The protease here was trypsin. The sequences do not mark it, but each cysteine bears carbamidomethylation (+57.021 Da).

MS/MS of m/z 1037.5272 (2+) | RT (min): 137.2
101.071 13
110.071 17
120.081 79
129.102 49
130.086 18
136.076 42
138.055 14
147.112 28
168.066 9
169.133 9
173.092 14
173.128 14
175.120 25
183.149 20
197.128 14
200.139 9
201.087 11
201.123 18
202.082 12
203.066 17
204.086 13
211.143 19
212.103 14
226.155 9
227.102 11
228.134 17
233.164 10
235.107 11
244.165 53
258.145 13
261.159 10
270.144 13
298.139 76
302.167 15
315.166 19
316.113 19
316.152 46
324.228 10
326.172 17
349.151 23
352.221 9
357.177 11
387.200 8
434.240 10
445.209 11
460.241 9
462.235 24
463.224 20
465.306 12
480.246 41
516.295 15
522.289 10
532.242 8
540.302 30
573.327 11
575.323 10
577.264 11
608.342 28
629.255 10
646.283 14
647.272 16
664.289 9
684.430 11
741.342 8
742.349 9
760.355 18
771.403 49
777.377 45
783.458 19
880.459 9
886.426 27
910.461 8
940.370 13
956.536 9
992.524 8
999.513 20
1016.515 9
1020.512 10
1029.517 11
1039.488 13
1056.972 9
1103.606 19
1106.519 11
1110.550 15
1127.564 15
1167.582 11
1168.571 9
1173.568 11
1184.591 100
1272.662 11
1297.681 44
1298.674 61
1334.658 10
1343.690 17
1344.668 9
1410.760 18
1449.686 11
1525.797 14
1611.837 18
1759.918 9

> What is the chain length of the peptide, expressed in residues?
A total of 18 residues.

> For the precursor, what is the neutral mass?
2073.040 Da, from (m/z − 1.00728) × 2.

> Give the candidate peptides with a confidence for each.
DSIFSNLIGQLDYKGFEK
Confidence in the match: 99%
Also possible: none

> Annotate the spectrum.
101.07,immonium Q
120.08,immonium F
129.10,y_1-H2O
130.09,y_1-NH3
136.08,immonium Y
147.11,y_1
173.13,int SI-CO
200.14,int NL-CO
201.12,int SI
202.08,int SN
203.07,b_2
228.13,int NL
233.16,int IF-CO
235.11,int FS
258.15,y_2-H2O
261.16,int IF
298.14,b_3-H2O
315.17,int SNL
316.15,b_3
349.15,int FSN
357.18,int QLD
445.21,b_4-H2O
462.24,y_4-H2O
463.22,b_4
480.25,y_4
532.24,b_5-H2O
608.34,y_5
646.28,b_6-H2O
647.27,b_6-NH3
664.29,b_6
760.36,b_7-NH3
771.40,y_6
777.38,b_7
886.43,y_7
999.51,y_8
1110.55,y_9-NH3
1127.56,y_9
1167.58,y_10-NH3
1184.59,y_10
1297.68,y_11
1298.67,y_11 M+1
1410.76,y_12
1449.69,b_13-NH3
1611.84,y_14

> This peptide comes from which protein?
Trifunctional enzyme subunit alpha, mitochondrial (Hadha, Q8BMS1), residues 423 to 440.

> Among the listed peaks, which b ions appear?
b2, b3, b4, b6 and b7.